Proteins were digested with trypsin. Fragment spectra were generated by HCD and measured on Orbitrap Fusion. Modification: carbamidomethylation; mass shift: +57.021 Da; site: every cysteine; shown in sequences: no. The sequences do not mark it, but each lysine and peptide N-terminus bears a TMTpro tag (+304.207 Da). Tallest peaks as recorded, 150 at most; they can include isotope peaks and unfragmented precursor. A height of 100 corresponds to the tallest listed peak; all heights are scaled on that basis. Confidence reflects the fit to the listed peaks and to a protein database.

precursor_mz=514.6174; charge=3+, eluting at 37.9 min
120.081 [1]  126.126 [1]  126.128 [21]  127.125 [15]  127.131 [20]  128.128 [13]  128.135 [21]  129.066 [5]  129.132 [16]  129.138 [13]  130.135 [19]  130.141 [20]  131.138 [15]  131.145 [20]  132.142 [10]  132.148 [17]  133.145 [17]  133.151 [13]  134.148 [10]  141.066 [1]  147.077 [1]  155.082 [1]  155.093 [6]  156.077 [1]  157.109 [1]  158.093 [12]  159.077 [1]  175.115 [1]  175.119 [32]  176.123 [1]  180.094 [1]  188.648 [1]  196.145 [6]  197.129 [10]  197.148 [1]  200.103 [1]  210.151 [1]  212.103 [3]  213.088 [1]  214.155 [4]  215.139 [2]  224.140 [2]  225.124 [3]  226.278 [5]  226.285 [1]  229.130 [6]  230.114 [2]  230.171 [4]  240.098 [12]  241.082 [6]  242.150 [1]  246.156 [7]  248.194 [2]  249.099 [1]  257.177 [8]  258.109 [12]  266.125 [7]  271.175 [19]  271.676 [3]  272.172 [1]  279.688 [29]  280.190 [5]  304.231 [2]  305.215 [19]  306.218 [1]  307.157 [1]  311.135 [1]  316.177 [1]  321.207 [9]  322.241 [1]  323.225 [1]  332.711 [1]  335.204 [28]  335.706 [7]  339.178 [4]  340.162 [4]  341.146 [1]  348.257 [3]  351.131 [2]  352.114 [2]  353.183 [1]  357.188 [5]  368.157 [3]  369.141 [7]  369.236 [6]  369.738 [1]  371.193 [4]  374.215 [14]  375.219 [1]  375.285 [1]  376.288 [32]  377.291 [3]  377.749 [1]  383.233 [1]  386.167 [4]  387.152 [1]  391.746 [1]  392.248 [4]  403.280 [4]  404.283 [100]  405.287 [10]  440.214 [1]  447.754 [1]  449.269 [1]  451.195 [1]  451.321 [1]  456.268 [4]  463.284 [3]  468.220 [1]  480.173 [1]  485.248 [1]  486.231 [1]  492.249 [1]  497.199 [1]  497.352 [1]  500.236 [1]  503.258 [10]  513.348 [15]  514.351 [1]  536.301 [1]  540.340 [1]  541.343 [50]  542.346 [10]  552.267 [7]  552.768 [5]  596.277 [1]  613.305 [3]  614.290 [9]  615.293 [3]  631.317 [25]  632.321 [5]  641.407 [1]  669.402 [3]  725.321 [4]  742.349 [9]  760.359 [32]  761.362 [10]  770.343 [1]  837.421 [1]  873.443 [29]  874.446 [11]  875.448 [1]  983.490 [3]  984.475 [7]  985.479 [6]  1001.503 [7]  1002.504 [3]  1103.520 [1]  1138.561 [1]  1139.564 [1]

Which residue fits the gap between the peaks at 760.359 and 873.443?
Gap of 113.084 observed, consistent with residue mass 113.084 for leucine or isoleucine (L/I).

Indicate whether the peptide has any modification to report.
No, none to report.

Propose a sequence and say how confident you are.
VHQLEQEQAR
Certainty: near certain, 99%

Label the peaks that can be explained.
reporter (126.126); reporter (126.128); reporter (127.125); reporter (127.131); reporter (128.128); reporter (128.135); reporter (129.132); reporter (129.138); reporter (130.135); reporter (130.141); reporter (131.138); reporter (131.145); reporter (132.142); reporter (132.148); reporter (133.145); reporter (133.151); reporter (134.148); y1-H2O (157.109); y1-NH3 (158.093); y1 (175.119); y1 M+1 (176.123); internal-QA (200.103); internal-QL-CO (214.155); y2-NH3 (229.130); internal-EQ-CO (230.114); internal-EQ-H2O (240.098); internal-QL (242.150); y2 (246.156); internal-EQ (258.109); internal-HQ (266.125); b2++ (271.175); b2++ M+1 (271.676); intact tag (305.215); intact tag M+1 (306.218); y5-H2O++ (307.157); b3++ (335.204); b3++ M+1 (335.706); internal-QLE-H2O (353.183); y3-NH3 (357.188); internal-QEQ-H2O (368.157); internal-EQE-H2O (369.141); internal-QLE (371.193); y3 (374.215); y3 M+1 (375.219); a1 (376.288); a1 M+1 (377.291); b4-NH3++ (383.233); internal-QEQ (386.167); internal-EQE (387.152); b4++ (391.746); b1 (404.283); b1 M+1 (405.287); b5-NH3++ (447.754); b5++ (456.268); y4-H2O (485.248); y4-NH3 (486.231); y8-H2O++ (492.249); internal-LEQE (500.236); y4 (503.258); b2 (541.343); b2 M+1 (542.346); y5-H2O (613.305); y5-NH3 (614.290); y5-NH3 M+1 (615.293); y5 (631.317); y5 M+1 (632.321); a3 (641.407); b3 (669.402); y6-H2O (742.349); y6 (760.359); y6 M+1 (761.362); y7 (873.443); y7 M+1 (874.446); y7 M+2 (875.448); y8-H2O (983.490); y8-NH3 (984.475); y8-NH3 M+1 (985.479); y8 (1001.503); y8 M+1 (1002.504); y9 (1138.561); y9 M+1 (1139.564)

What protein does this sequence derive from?
BSD domain containing 1 (Bsdc1, A0A8I6AS17), residues 201 to 210.

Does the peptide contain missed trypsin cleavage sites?
None.

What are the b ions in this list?
b1, b2, b3, b4 and b5.

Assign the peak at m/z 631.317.
Ion y5 is the peak at m/z 631.317: the last 5 residues (QEQAR), charge 1+.